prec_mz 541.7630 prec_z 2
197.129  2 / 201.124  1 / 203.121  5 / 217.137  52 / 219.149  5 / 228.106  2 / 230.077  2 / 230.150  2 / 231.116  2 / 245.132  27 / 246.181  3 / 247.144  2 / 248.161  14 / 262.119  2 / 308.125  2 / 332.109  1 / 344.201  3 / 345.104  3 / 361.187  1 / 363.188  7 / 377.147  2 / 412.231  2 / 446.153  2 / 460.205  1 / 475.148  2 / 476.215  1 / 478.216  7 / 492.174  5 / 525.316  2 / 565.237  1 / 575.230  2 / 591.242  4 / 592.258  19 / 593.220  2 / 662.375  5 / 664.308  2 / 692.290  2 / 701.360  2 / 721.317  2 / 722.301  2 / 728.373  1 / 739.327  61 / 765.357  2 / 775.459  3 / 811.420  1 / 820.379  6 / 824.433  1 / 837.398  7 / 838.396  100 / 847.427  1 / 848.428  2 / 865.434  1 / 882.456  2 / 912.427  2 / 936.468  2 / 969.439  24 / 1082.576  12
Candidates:
1. LMVFNDDTK	99%
PTMs: none
Elemental formula: C47H75N11O16S
Theoretical neutral mass: 1081.5114 Da
Explained intensity: 84%
Backbone bonds with an ion: 7 of 8
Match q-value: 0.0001
Precursor neutral mass: 1081.511 Da
Residues the ladder does not order: T8-K9
Peak labels:
197.129  2 "none" / 201.124  1 "none" / 203.121  5 "internal-MV-CO" / 217.137  52 "a2" / 219.149  5 "internal-VF-CO" / 228.106  2 "none" / 230.077  2 "internal-ND" / 230.150  2 "y2-H2O" / 231.116  2 "internal-MV" / 245.132  27 "b2" / 246.181  3 "none" / 247.144  2 "internal-VF" / 248.161  14 "y2" / 262.119  2 "internal-FN" / 308.125  2 "none" / 332.109  1 "internal-DDT" / 344.201  3 "b3" / 345.104  3 "internal-NDD" / 361.187  1 "internal-VFN" / 363.188  7 "y3" / 377.147  2 "internal-FND" / 412.231  2 "none" / 446.153  2 "internal-NDDT" / 460.205  1 "y4-H2O" / 475.148  2 "none" / 476.215  1 "y8-H2O++" / 478.216  7 "y4" / 492.174  5 "internal-FNDD" / 525.316  2 "none" / 565.237  1 "none" / 575.230  2 "y5-NH3" / 591.242  4 "none" / 592.258  19 "y5" / 593.220  2 "none" / 662.375  5 "none" / 664.308  2 "none" / 692.290  2 "none" / 701.360  2 "none" / 721.317  2 "y6-H2O" / 722.301  2 "y6-NH3" / 728.373  1 "none" / 739.327  61 "y6" / 765.357  2 "none" / 775.459  3 "none" / 811.420  1 "none" / 820.379  6 "y7-H2O" / 824.433  1 "none" / 837.398  7 "none" / 838.396  100 "y7" / 847.427  1 "none" / 848.428  2 "none" / 865.434  1 "none" / 882.456  2 "none" / 912.427  2 "none" / 936.468  2 "none" / 969.439  24 "y8" / 1082.576  12 "none"

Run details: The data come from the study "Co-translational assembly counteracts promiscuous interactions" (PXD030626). The sample was sourced from Saccharomyces cerevisiae. The sample: material: affinity pull-down eluate. The proteins were cleaved with trypsin. The spectra were recorded on Orbitrap Fusion Lumos. Processing: isotope clusters collapsed and converted to charge 1; other peaks left as measured.